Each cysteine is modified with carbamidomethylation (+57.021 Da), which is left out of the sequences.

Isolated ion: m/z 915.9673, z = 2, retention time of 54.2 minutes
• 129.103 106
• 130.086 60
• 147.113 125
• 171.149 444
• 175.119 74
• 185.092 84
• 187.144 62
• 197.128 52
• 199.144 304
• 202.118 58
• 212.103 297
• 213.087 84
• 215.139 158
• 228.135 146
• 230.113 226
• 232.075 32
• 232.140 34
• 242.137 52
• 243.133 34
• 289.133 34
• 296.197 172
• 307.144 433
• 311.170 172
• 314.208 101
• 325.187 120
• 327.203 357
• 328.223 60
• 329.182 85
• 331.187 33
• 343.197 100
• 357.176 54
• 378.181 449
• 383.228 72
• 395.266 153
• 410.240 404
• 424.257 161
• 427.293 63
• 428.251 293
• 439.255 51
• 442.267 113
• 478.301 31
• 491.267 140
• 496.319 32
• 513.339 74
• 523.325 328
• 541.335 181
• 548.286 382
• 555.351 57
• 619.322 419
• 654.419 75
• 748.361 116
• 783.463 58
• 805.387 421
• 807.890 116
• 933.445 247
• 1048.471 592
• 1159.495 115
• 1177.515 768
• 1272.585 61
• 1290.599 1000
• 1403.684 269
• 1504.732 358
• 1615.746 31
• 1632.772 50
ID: VVQTLLEDQGEAGLACK, secure
PTMs: only the fixed ones | Calculated monoisotopic mass: 1829.9193 Da | Share of listed intensity explained: 88% | Protein's organism: Myxococcus xanthus | Order taken from the database: none
What each peak is:
| m/z | ion |
|---|---|
| 147.113 | y1 |
| 307.144 | y2 |
| 378.181 | y3 |
| 491.267 | y4 |
| 548.286 | y5 |
| 619.322 | y6 |
| 748.361 | y7 |
| 805.387 | y8 |
| 933.445 | y9 |
| 1048.471 | y10 |
| 1177.515 | y11 |
| 1290.599 | y12 |
| 1403.684 | y13 |
| 1504.732 | y14 |
| 199.144 | b2 |
| 327.203 | b3 |
| 428.251 | b4 |
| 541.335 | b5 |
| 654.419 | b6 |
| 783.463 | b7 |
| 129.103 | y1-H2O |
| 130.086 | y1-NH3 |
| 289.133 | y2-H2O |
| 1159.495 | y11-H2O |
| 1272.585 | y12-H2O |
| 807.890 | y15-H2O++ |
| 410.240 | b4-H2O |
| 523.325 | b5-H2O |
| 171.149 | a2 |
| 513.339 | a5 |
| 187.144 | internal-TL-CO |
| 197.128 | internal-TL-H2O |
| 202.118 | internal-QT-CO |
| 212.103 | internal-QT-H2O |
| 215.139 | internal-TL |
| 228.135 | internal-VQ |
| 230.113 | internal-QT |
| 232.075 | internal-AC |
| 243.133 | internal-LE |
| 311.170 | internal-VQT-H2O |
| 325.187 | internal-QTL-H2O |
| 328.223 | internal-TLL |
| 329.182 | internal-VQT |
| 343.197 | internal-QTL |
| 442.267 | internal-VQTL |

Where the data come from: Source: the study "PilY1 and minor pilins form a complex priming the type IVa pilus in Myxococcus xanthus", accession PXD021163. organism=Myxococcus xanthus DK 1622. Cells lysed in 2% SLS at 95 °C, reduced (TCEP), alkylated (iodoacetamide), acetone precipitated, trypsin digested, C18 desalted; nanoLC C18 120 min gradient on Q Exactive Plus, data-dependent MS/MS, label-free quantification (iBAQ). Sample conditions: strain: DK1622 derivative. Digestion protease: trypsin.